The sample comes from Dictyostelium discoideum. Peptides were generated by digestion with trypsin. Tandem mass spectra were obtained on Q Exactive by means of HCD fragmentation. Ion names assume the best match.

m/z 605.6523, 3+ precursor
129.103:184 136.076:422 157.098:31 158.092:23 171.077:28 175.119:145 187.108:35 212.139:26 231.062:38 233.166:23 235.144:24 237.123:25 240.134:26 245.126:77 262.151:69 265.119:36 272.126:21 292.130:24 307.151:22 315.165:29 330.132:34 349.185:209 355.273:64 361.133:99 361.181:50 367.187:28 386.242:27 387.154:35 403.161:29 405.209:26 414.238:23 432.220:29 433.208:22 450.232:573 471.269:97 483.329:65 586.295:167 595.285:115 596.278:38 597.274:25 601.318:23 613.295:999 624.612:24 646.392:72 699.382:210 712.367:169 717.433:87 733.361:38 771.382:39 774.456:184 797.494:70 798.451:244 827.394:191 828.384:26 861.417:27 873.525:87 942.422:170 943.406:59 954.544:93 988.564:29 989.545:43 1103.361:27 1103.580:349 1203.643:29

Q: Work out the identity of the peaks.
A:
- 175.119: y1
- 262.151: y2
- 349.185: y3
- 450.232: y4
- 613.295: y5
- 307.151: y5^2
- 712.367: y6
- 827.394: y7
- 942.422: y8
- 355.273: b3
- 483.329: b4
- 646.392: b5
- 717.433: b6
- 774.456: b7
- 873.525: b8
- 1103.580: b10
- 158.092: y1-17
- 245.126: y2-17
- 432.220: y4-18
- 433.208: y4-17
- 595.285: y5-18
- 233.166: b4-18^2
- 129.103: internal GV-28
- 157.098: internal GV
- 231.062: internal DD
- 237.123: internal YT-28
- 265.119: internal YT
- 272.126: internal GVD
- 292.130: internal QY
- 330.132: internal VDD
- 387.154: internal GVDD
- 136.076: imm Y

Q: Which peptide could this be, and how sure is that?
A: KLLQYAGVDDVYTSSR (99%)

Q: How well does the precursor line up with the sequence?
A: We calculate m/z 605.6476, so the error is +7.7 ppm.

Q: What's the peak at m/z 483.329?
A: m/z 483.329 is identified as b4, representing the first 4 residues (KLLQ), charge 1+.

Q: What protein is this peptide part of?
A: Small ribosomal subunit protein uS5 (rps2, P27685), residues 199 to 214.

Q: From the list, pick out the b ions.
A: b3, b4, b5, b6, b7, b8 and b10.